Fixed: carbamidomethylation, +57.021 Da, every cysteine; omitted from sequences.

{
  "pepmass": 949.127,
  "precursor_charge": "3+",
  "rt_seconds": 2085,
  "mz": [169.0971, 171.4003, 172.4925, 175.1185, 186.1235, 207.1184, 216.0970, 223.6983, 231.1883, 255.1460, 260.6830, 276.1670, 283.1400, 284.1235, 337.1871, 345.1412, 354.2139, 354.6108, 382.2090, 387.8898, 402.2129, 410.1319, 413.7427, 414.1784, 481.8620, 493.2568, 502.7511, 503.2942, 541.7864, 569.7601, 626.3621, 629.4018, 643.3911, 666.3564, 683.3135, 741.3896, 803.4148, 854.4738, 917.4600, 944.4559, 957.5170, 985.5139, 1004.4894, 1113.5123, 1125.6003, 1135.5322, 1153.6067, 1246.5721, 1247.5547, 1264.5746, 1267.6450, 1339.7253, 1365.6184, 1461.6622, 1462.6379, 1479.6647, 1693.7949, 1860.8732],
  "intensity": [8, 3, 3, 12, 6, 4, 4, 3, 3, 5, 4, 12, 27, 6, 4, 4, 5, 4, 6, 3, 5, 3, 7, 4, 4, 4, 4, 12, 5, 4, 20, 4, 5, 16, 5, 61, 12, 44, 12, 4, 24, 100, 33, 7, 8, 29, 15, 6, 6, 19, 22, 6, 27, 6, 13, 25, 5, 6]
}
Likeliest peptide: LRQLDDIMPANVNTEMSNHYNITR
Assignment confidence: 0.99
Intensity explained: 85%
Bond coverage: 18 of 23
Source protein: Alanine dehydrogenase (Fjoh_0022, A5FP13)
Annotated peaks:
175.1185 y1
276.1670 y2
503.2942 y4
666.3564 y5
803.4148 y6
402.2129 y6++
917.4600 y7
1004.4894 y8
502.7511 y8++
1135.5322 y9
1264.5746 y10
1365.6184 y11
683.3135 y11++
1479.6647 y12
1860.8732 y16
626.3621 b5
741.3896 b6
854.4738 b7
985.5139 b8
493.2568 b8++
541.7864 b9++
1153.6067 b10
1267.6450 b11
186.1235 y3-H2O++
1246.5721 y10-H2O
1247.5547 y10-NH3
1461.6622 y12-H2O
1462.6379 y12-NH3
957.5170 a8
169.0971 int PA
216.0970 int NT
283.1400 int PAN
345.1412 int NTE
382.2090 int PANV
414.1784 int MPAN

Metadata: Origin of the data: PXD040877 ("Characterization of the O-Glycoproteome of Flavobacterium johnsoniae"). The sample was obtained from Flavobacterium johnsoniae UW101. Experimental condition: strain: UW101; extract: SDS-PAGE gel bands, trypsin digest. Proteins were proteolysed with trypsin. The instrument in this experiment was Orbitrap Fusion Lumos.